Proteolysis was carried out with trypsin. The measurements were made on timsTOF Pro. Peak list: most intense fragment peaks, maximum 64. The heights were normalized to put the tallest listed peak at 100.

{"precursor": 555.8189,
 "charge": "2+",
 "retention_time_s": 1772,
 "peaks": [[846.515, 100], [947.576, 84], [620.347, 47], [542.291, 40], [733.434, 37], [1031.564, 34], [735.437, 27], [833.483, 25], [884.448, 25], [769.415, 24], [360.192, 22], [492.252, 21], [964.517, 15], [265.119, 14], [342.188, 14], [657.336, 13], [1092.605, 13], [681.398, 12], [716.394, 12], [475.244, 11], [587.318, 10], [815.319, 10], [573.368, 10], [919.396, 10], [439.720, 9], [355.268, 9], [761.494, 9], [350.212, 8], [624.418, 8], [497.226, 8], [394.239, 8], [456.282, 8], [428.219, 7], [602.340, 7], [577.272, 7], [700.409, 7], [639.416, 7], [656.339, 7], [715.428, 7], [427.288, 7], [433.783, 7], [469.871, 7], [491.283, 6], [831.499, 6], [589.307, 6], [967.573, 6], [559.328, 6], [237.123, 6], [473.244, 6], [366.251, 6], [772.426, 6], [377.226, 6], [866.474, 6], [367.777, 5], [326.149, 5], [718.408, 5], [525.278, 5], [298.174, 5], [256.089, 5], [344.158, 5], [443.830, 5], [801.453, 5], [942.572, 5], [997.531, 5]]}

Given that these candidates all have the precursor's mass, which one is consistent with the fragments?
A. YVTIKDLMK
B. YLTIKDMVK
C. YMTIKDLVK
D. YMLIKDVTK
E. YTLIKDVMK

Choice E (YTLIKDVMK). Series b and y, matched ions: 3 for A, 7 for B, 2 for C, 2 for D and 10 for E.

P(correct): 99%
Peak labels: a2 (237.123), b2 (265.119), a3 (350.212), b3-H2O (360.192), y3 (377.226), internal-IKDV (456.282), b4 (491.283), y4 (492.252), y5-H2O (602.340), y5 (620.347), y6-H2O (715.428), b6-H2O (716.394), y6 (733.434), b7 (833.483), y7 (846.515), y8 (947.576), b8 (964.517)